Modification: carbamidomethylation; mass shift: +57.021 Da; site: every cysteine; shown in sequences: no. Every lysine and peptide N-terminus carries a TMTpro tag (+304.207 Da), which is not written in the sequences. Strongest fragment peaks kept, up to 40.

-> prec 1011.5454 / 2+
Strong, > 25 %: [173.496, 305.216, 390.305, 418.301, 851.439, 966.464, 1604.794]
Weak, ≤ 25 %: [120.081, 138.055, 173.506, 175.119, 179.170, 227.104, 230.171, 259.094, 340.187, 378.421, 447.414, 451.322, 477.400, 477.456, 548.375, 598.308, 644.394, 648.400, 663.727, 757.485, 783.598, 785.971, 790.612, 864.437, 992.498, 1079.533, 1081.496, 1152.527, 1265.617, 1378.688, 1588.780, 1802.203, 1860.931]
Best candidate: IPELLADDSVNFQTR
Match probability: 0.99
PTMs: only the fixed ones
Share of listed intensity explained: 61%
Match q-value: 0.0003
Protein match: R86 (Serpinb9b, Q9DAV6)
Residues: 144-158
Protein's organism: Mus musculus
Matched peaks: 418.301 is b1; 1604.794 is y14; 390.305 is a1; 851.439 is y7; 305.216 is intact tag; 966.464 is y8; 1081.496 is y9; 175.119 is y1; 227.104 is int PE; 1265.617 is y11; 340.187 is int PEL; 757.485 is b4; 644.394 is b3; 1152.527 is y10; 120.081 is F immonium; 1378.688 is y12

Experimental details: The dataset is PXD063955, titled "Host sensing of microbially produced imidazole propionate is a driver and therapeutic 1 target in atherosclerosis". The biological source of the sample is Mus musculus. The digest was prepared with trypsin. The measurements used Orbitrap Fusion as the mass spectrometer and HCD for fragmentation.